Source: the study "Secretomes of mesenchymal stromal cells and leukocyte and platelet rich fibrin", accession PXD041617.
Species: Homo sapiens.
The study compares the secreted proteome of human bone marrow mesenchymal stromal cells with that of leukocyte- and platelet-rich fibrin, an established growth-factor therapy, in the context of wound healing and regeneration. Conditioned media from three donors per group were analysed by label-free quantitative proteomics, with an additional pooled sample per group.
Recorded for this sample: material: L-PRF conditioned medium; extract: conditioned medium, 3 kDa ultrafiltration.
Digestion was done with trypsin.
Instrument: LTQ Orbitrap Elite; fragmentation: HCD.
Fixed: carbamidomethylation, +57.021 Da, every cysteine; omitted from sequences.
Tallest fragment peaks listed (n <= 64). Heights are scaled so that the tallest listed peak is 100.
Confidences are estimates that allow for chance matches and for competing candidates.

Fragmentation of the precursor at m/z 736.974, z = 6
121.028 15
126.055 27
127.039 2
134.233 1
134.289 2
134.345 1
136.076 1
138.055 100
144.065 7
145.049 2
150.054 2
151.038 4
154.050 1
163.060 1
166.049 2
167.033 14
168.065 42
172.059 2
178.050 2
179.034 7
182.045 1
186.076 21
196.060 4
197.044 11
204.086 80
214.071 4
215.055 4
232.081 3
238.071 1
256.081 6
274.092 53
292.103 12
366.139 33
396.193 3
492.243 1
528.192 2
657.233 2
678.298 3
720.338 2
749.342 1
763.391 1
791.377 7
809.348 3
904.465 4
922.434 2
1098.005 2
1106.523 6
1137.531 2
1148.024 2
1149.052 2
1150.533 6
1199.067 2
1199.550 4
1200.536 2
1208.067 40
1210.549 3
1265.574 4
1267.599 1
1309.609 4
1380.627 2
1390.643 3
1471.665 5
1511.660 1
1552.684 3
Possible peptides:
1. YRGTAGNALMDGASQLMGEN[+2204.7724]R (0.90)
Modified residues: an N-glycan of composition HexNAc4Hex5NeuAc2 on N20 | Calculated mass: 4415.7885 Da | Cleavages seen: 4 of 20 | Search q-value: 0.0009 | Taxon: Homo sapiens | Order taken from the database: Y1-N7, M10-D11, G12-R21
Peak labels: 720.338 (b7) | 791.377 (b8) | 396.193 (b8^2+) | 904.465 (b9) | 1150.533 (b11) | 138.055 (HexNAc fragment) | 144.065 (HexNAc fragment) | 168.065 (HexNAc-2H2O) | 186.076 (HexNAc-H2O) | 204.086 (HexNAc) | 274.092 (NeuAc-H2O) | 292.103 (NeuAc) | 366.139 (HexHexNAc) | 528.192 (Hex2HexNAc) | 657.233 (HexHexNAcNeuAc) | 1106.523 (Y0^2+) | 1208.067 (Y1^2+) | 1309.609 (Y2^2+) | 1471.665 (Y4^2+) | 1552.684 (Y5^2+) | 136.076 (immonium Y)